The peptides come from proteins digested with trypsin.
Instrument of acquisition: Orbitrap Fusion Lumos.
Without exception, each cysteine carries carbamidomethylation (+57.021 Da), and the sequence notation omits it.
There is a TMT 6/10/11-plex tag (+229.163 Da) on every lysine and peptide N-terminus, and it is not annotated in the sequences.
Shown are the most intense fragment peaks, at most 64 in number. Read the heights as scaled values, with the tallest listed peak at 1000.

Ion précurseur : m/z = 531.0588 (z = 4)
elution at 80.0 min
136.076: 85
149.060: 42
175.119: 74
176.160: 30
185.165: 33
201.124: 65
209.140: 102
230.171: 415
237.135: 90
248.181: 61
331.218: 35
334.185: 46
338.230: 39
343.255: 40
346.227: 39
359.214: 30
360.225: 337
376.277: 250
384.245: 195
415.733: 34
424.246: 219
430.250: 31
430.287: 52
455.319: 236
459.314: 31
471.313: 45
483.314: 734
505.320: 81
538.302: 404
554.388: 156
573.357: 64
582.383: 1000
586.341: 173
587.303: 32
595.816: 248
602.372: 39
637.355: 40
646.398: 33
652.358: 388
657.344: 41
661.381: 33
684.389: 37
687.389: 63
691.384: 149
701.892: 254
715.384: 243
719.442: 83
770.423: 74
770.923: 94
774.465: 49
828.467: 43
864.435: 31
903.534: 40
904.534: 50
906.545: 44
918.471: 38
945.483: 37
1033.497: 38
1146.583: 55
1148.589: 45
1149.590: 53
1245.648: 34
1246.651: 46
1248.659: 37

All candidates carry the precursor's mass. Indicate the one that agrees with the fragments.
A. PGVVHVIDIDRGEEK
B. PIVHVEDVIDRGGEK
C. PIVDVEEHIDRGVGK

A, sequence PGVVHVIDIDRGEEK. A count of matched b and y ions gives 14 for A, 3 for B and 1 for C.

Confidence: 0.99
Fragment matches:
582.383 → b4
483.314 → b3
230.171 → tag ion
538.302 → y7^2
652.358 → y9^2
360.225 → b5^2
701.892 → y10^2
376.277 → y1
595.816 → y8^2
455.319 → a3
424.246 → y5^2
384.245 → b2
554.388 → a4
691.384 → y4
209.140 → internal-VH-CO
770.923 → y11^2 isotope
237.135 → internal-VH
719.442 → b5
505.320 → y2
770.423 → y11^2
945.483 → y6-NH3
415.733 → y5-NH3^2
587.303 → y8-NH3^2